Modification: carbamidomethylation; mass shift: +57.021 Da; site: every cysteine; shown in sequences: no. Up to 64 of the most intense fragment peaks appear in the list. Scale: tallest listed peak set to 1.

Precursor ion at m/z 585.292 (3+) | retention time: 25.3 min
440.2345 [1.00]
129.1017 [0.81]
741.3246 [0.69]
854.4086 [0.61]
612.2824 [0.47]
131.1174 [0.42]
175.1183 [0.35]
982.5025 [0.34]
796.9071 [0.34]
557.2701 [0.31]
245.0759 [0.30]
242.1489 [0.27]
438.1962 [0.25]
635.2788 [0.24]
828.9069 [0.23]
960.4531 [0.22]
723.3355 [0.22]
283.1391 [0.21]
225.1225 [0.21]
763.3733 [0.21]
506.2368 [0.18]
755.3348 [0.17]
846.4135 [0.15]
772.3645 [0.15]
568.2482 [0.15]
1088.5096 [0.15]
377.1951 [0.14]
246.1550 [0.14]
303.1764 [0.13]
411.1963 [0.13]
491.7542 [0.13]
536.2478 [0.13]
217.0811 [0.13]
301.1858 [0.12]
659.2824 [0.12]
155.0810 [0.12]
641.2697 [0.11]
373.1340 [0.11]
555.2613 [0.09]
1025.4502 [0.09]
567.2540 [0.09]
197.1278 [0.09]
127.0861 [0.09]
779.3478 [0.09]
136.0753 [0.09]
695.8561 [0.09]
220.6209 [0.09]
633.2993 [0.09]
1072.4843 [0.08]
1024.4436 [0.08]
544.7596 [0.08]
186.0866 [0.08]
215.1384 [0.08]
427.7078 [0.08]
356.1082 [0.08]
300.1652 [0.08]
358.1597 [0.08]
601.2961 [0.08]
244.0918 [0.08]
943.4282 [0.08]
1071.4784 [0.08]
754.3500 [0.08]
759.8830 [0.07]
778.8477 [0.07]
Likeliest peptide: PGQQM(+15.99)TLKIEGDHGAR
Assignment confidence: near certain
Mods: oxidation on M5; Calculated monoisotopic mass: 1752.8577 Da; Matched intensity: 50%; Observed mass: 1752.854 Da
Explained peaks:
y1 +R 175.1183
y2 +A 246.1550
y3 +G 303.1764
y4 +H 440.2345
y4^2+ 220.6209
y5 +D 555.2613
y6 +G 612.2824
y7 +E 741.3246
y8 +I 854.4086
y8^2+ 427.7078
y9 +K 982.5025
y9^2+ 491.7542
y15^2+ 828.9069
b2 +PG 155.0810
b3 +Q 283.1391
b4 +Q 411.1963
b6 +M(+15.99)T 659.2824
b7 +L 772.3645
y15-64^2+ 796.9071
b6-18 641.2697
b7-18 754.3500
b7-17 755.3348
a2 127.0861
internal GQ 186.0866
internal TL-18 197.1278
internal TL 215.1384

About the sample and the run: This sample is of Homo sapiens origin. Conditions of this sample: clinical group: histologically normal; time: fetal; material: heart; extract: basic reversed-phase peptide fractionation; method: basic reversed-phase fractionation, LTQ Orbitrap Elite; fraction: 26. Ion dissociation was performed by HCD.